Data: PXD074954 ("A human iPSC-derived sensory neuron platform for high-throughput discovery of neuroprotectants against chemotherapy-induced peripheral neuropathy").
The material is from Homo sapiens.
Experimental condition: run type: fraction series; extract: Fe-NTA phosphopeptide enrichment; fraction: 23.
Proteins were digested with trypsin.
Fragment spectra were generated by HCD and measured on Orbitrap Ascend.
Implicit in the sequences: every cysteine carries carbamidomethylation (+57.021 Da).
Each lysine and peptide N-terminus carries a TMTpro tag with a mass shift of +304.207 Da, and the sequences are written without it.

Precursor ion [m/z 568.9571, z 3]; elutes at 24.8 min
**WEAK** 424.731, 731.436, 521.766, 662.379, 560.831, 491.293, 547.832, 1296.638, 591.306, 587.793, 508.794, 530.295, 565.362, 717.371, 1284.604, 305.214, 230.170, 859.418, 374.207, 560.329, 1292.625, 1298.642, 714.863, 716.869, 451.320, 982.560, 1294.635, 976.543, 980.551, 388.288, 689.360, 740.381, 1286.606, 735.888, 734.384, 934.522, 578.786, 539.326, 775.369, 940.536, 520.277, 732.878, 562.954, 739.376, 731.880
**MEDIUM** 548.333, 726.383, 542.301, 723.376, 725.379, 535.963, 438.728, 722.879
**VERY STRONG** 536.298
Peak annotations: 451.320 -> y1 +K; 565.362 -> y2 +N; 1286.606 -> y8; 591.306 -> b3 +NGD; 374.207 -> b4 2+ +R; 438.728 -> b5 2+ +E; 548.333 -> y2-NH3; 731.436 -> y4-H3PO4; 508.794 -> y6-H3PO4 2+; 859.418 -> b5-NH3; 521.766 -> b7-H3PO4 2+; 578.786 -> b8-H3PO4 2+; 536.298 -> parent-H3PO4 3+; 562.954 -> parent-H2O 3+; 305.214 -> cleaved tag
Potential peptides:
1. NGDREPS[Phospho]NK: 0.99
Modifications: phosphorylation on S7
Molecular formula: C55[13C]14H116N17[15N]4O26P
Monoisotopic mass: 1703.8489 Da
Error: +0.3 ppm
Neutral mass: 1703.849 Da
Order not shown by the fragments: G2-D3, P6-S7